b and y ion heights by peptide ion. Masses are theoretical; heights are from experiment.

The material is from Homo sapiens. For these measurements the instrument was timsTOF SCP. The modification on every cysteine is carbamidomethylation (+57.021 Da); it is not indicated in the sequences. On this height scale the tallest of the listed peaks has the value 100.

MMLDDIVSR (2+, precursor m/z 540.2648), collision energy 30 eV
* (263.088 26) b2
* (361.219 22) y3
* (376.172 20) b3
* (474.303 19) y4
* (491.199 25) b4
* (589.330 100) y5
* (606.226 33) b5
* (704.357 62) y6
* (719.310 29) b6
* (817.441 98) y7
* (948.482 38) y8

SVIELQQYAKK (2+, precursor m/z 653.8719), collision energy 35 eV
* (346.245 61) y3
* (429.234 94) b4
* (509.308 100) y4
* (542.318 51) b5
* (637.367 75) y5
* (670.377 61) b6
* (765.425 36) y6
* (878.509 42) y7
* (1007.552 48) y8
* (1120.636 22) y9

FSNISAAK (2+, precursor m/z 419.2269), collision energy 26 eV
* (218.150 10) y2
* (235.108 6) b2
* (289.187 30) y3
* (349.151 10) b3
* (376.219 72) y4
* (462.235 6) b4
* (489.303 31) y5
* (549.267 8) b5
* (603.346 83) y6
* (620.304 7) b6
* (690.378 100) y7